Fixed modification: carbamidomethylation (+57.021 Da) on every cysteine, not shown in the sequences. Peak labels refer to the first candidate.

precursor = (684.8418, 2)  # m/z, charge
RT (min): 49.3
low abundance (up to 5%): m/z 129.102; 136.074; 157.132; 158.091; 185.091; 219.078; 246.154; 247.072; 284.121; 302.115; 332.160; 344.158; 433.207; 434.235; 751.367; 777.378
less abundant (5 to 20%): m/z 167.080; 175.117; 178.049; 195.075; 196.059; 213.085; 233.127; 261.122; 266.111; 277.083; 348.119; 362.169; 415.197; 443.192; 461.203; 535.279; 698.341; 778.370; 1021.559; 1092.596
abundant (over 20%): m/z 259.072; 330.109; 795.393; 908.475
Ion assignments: 136.074 -> immonium Y; 158.091 -> y1-NH3; 175.117 -> y1; 213.085 -> b2-CH4SO; 219.078 -> internal-M(ox)A; 233.127 -> internal-PY-CO; 246.154 -> y2; 259.072 -> b2-H2O; 261.122 -> internal-PY; 277.083 -> b2; 284.121 -> b3-CH4SO; 330.109 -> b3-H2O; 332.160 -> internal-M(ox)AL; 344.158 -> internal-PYT-H2O; 348.119 -> b3; 362.169 -> internal-PYT; 433.207 -> a4; 434.235 -> y4; 443.192 -> b4-H2O; 461.203 -> b4; 535.279 -> y5; 698.341 -> y6; 777.378 -> y7-H2O; 778.370 -> y7-NH3; 795.393 -> y7; 908.475 -> y8; 1021.559 -> y9; 1092.596 -> y10
Best hit: EM(ox)ALLPYTSTAR (firm, 99%)
Mods: oxidation on M2; Molecular formula: C59H97N15O20S; Calculated monoisotopic mass: 1367.6755 Da; Error: -4.7 ppm; Intensity explained: 83%; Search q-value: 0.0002; Order taken from the database: E1-M2, S9-T10

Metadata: The analysed material came from Streptomyces coelicolor A3(2). Protein digestion was performed with trypsin. Instrument: Q Exactive; fragmentation: HCD.